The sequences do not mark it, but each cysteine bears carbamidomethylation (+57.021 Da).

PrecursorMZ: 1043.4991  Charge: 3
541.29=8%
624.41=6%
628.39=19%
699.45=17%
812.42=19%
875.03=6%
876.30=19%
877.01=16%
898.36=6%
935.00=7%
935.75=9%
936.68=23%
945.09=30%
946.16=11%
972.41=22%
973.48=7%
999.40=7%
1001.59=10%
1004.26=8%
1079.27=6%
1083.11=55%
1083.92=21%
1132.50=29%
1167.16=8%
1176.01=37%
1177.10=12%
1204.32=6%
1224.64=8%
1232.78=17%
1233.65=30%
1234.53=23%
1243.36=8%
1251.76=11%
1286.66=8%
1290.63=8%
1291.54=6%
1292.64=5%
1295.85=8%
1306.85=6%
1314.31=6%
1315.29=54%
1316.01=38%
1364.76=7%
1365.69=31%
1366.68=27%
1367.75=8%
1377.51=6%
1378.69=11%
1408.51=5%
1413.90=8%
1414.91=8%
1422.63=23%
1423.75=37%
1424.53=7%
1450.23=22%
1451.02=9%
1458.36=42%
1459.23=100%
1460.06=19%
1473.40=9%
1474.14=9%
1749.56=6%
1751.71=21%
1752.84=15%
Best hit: VLADTYDSVYLHPNSYSCACLASGSVLR[Label:13C(6)15N(4)]
Match confidence: very high
Precursor mass error: +4.4 ppm | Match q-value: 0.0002 | From protein: Protein deacetylase HDAC6 (HDAC6, Q9UBN7) | Position in protein: 166-193 | Neutral mass: 3127.475 Da
Matched peaks:
* 541.29 = y5
* 628.39 = y6 +S
* 699.45 = y7 +A
* 812.42 = y8 +L
* 972.41 = y9 +C
* 1290.63 = y12 +SCA
* 1751.71 = y16
* 876.30 = y16 2+
* 945.09 = y17 2+ +H
* 1001.59 = y18 2+ +L
* 1083.11 = y19 2+ +Y
* 1132.50 = y20 2+ +V
* 1176.01 = y21 2+ +S
* 1233.65 = y22 2+ +D
* 1315.29 = y23 2+ +Y
* 1365.69 = y24 2+ +T
* 1458.36 = y26 2+ +AD
* 1377.51 = b12
* 1079.27 = b19 2+
* 1167.16 = y21-H2O 2+
* 1224.64 = y22-H2O 2+
* 973.48 = y9 13C
* 1291.54 = y12 13C
* 1752.84 = y16 13C

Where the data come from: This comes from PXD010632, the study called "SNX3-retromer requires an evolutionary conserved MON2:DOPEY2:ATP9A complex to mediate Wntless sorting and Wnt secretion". Sample from Homo sapiens. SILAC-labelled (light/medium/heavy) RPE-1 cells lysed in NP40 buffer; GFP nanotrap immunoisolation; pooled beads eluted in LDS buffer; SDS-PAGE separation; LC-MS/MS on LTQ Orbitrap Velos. Digestion was done with trypsin. Acquisition details: instrument LTQ Orbitrap Velos, fragmentation CID. The fragment scans are low resolution (about ±0.5 m/z).